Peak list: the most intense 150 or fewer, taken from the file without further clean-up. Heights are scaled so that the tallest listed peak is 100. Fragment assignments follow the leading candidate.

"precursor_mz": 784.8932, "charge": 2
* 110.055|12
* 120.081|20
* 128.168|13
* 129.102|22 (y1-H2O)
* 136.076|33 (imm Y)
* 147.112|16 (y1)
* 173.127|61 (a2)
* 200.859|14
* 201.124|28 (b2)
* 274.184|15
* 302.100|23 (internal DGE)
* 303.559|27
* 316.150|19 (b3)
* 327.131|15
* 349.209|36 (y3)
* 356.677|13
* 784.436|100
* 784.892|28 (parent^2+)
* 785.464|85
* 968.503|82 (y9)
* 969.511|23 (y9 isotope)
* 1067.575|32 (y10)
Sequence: SLDGEVGTGQYITTK 0.90
PTMs: none
Elemental formula: C67H109N17O26
Monoisotopic mass: 1567.7730 Da
Explained intensity: 56%
Backbone bonds with an ion: 6 of 14
Neutral mass: 1567.772 Da

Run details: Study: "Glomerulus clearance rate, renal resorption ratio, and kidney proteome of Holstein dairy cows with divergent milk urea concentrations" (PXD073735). Organism of origin: Bos taurus. Sample conditions: strain: German Holstein; material: kidney cortex and medulla; medium: total mixed ration, 15% crude protein. Enzyme: trypsin. The peptides were measured on Q Exactive HF.